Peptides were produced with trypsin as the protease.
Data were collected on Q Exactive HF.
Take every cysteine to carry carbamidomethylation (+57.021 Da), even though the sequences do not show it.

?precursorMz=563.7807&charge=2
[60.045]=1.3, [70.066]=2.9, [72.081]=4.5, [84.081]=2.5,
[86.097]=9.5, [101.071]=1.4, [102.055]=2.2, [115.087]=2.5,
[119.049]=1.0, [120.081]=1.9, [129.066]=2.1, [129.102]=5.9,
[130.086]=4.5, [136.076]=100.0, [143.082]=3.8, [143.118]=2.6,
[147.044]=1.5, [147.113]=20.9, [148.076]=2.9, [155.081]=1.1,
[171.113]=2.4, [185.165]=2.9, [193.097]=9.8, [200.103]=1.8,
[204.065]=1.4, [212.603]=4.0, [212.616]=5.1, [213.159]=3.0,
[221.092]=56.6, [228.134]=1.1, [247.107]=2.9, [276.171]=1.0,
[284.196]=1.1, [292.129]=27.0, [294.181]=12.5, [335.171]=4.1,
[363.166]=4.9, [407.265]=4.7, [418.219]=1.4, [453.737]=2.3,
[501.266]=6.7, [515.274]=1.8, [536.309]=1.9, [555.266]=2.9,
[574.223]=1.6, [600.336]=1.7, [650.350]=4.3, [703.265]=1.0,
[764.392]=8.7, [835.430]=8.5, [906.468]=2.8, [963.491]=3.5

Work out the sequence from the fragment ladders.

Precursor: m/z 563.7807; charge: 2+; neutral mass: 1125.547 Da.

Here is the y series, read from the C-terminus and starting from water plus a proton (19.018):
y1 147.113: +128.095 = K
y2 294.181: +147.068 = F
y3 407.265: +113.084 = L/I
y4 536.309: +129.044 = E
y5 650.350: +114.041 = N
y6 764.392: +114.042 = N
y7 835.430: +71.038 = A
y8 906.468: +71.038 = A
y9 963.491: +57.023 = G
MH+ exceeds the last y ion by 163.06, corresponding to Y

b series from the N-terminal end, starting value H+ (1.007):
b2 221.092: +220.085 = a gap that could be G + Y
b3 292.129: +71.037 = A
b4 363.166: +71.037 = A

The peptide assignment is YGAANNELFK, for which the calculated mass is 1125.545 Da. The steps do not tell L from I, so the letters chosen there are not shown by the ladders.

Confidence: almost certain
Peak assignments: 84.081 imm K-17; 86.097 imm L/I; 101.071 internal GA-28; 102.055 imm E; 115.087 internal AA-28; 120.081 imm F; 129.066 internal GA; 129.102 y1-18; 130.086 y1-17; 136.076 imm Y; 143.082 internal AA; 147.113 y1; 193.097 a2; 200.103 internal GAA; 221.092 b2; 276.171 y2-18; 292.129 b3; 294.181 y2; 335.171 a4; 363.166 b4; 407.265 y3; 418.219 y7^2+; 453.737 y8^2+; 536.309 y4; 555.266 precursor-17^2+; 574.223 b6-17; 650.350 y5; 703.265 b7-17; 764.392 y6; 835.430 y7; 906.468 y8; 963.491 y9